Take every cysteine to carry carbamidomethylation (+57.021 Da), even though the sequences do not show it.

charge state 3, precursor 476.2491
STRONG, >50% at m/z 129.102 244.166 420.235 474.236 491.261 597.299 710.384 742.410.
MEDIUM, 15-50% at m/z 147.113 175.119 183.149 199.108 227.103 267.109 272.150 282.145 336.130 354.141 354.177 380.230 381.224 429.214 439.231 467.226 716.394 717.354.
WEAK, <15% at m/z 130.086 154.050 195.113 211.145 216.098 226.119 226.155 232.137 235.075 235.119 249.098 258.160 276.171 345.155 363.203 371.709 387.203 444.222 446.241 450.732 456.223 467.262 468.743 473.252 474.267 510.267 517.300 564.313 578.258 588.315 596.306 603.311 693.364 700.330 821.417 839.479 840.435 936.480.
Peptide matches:
1) KFSQPELSEHPK: 99%
Modified residues: none | Calculated mass: 1425.7252 Da | Cleavages seen: 10 of 11 | Source protein: PML-RARA-regulated adapter molecule 1 (PRAM1, Q96QH2) | Location: 46-57 | Taxon: Homo sapiens | Observed mass: 1425.725 Da | Residues whose order the peaks leave open: K1-F2
Peak annotations: [(129.102, "y1-H2O"), (130.086, "y1-NH3"), (147.113, "y1"), (226.155, "y2-H2O"), (244.166, "y2"), (258.160, "b2-H2O"), (276.171, "b2"), (336.130, "SEH-H2O internal"), (354.141, "SEH internal"), (363.203, "b3"), (381.224, "y3"), (450.732, "b8-NH3²⁺"), (467.226, "LSEH internal"), (468.743, "y8²⁺"), (473.252, "b4-H2O"), (474.236, "b4-NH3"), (491.261, "b4"), (510.267, "y4"), (588.315, "b5"), (597.299, "y5"), (693.364, "y6-NH3"), (700.330, "b6-NH3"), (710.384, "y6"), (717.354, "b6"), (821.417, "y7-H2O"), (936.480, "y8")]

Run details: In terms of species, the sample is from Homo sapiens. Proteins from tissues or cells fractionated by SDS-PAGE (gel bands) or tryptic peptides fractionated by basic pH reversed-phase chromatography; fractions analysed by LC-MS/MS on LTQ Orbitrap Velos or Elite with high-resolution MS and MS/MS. enzyme=trypsin. Spectra were acquired by HCD fragmentation.